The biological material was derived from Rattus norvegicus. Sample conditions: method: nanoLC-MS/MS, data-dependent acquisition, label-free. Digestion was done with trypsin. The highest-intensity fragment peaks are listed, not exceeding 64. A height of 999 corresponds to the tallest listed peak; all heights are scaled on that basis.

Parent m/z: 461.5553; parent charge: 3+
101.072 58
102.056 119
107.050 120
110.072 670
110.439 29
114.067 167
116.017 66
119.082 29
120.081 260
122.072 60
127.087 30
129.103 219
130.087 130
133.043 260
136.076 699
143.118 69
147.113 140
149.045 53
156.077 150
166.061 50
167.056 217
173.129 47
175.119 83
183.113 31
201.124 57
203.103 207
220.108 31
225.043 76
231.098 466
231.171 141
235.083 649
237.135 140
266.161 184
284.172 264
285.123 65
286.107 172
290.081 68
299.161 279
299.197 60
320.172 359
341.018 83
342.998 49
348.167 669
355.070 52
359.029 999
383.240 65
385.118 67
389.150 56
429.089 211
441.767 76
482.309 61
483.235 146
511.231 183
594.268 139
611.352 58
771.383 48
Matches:
1) HN[Ammonia-loss]LYTC[Carbamidomethyl]EVVHK (moderate)
Assigned peaks:
102.056 → E immonium
110.072 → H immonium
129.103 → y1-H2O+
130.087 → y1-NH3+
133.043 → C(cam) immonium
136.076 → Y immonium
147.113 → y1+
235.083 → b2+
237.135 → internal VH
266.161 → y2-H2O+
284.172 → y2+
290.081 → internal C[Carbamidomethyl]E
320.172 → a3+
348.167 → b3+
383.240 → y3+
389.150 → internal C[Carbamidomethyl]EV
482.309 → y4+
483.235 → a4+
511.231 → b4+
594.268 → b5-H2O+
611.352 → y5+
771.383 → y6+